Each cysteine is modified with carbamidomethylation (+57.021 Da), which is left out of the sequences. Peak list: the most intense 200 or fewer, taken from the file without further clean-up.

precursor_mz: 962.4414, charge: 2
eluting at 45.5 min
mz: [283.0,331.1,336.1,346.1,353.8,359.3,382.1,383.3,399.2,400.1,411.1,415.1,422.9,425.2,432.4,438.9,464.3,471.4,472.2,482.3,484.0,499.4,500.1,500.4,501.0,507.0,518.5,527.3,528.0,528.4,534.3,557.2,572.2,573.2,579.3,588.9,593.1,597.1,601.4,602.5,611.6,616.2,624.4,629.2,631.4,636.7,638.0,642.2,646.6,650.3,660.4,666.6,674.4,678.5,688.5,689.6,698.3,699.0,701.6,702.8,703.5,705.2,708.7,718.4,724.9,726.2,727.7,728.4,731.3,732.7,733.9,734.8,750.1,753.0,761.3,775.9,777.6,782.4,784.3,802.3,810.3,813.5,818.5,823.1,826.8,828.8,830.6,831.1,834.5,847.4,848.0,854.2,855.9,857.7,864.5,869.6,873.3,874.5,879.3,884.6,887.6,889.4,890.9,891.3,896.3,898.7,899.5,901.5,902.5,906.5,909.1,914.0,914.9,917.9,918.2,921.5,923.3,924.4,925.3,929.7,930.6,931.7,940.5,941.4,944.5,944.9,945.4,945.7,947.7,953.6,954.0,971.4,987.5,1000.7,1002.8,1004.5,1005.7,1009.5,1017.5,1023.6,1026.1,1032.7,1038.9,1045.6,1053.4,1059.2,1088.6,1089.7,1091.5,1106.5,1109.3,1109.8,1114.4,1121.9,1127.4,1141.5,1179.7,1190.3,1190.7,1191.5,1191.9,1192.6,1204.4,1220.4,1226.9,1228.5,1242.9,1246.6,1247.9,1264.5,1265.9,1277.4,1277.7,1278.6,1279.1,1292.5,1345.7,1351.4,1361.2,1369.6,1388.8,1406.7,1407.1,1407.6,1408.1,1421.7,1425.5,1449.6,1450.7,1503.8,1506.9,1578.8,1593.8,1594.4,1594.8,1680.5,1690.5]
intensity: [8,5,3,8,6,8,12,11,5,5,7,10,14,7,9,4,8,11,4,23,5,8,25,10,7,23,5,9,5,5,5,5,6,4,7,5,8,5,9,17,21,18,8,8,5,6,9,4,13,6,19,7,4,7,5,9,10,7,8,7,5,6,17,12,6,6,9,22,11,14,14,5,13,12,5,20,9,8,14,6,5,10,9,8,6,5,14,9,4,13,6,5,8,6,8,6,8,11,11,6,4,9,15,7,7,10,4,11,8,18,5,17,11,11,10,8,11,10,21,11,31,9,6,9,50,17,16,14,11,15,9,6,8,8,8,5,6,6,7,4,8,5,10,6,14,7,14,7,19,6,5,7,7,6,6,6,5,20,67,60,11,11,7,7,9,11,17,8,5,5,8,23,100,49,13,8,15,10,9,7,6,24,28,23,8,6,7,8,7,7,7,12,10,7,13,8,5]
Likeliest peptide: TETSVESPQM[Oxidation]GTSIESPK
Reliability: 99%
Modified residues: oxidation on M10
Molecular formula: C78H130N20O34S
Theoretical neutral mass: 1922.8779 Da
Precursor mass error: -5.0 ppm
Intensity explained: 17%
Bonds covered: 6 of 17
From protein: Uncharacterized protein (AB1Y20_001093, A0AB34JCY3)
Residues: 927-944
Precursor neutral mass: 1922.868 Da
Residues the ladder does not order: T1-V5, P8-M10, G11-T12, S13-E15, S16-K18
Assignments: [(660.4, "y6"), (818.5, "y8"), (1190.7, "y11"), (1277.7, "y12"), (1406.7, "y13"), (1106.5, "b10"), (1593.8, "b15"), (1388.8, "y13-18"), (500.4, "b5-18"), (629.2, "b6-18"), (813.5, "b8-18"), (1088.6, "b10-18"), (1246.6, "b12-18"), (953.6, "prec-18^2"), (1089.7, "b10-18 isotope"), (1278.6, "y12 isotope")]

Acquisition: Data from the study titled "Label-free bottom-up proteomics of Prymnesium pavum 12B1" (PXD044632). The analysed material came from Prymnesium parvum. Experimental condition: strain: 12B1; material: lyophilized cell pellet; extract: tryptic peptides (urea/SDS lysate). The proteins were cleaved with trypsin. Acquisition: CID on Orbitrap Fusion. Fragment m/z values are accurate only to about 0.5.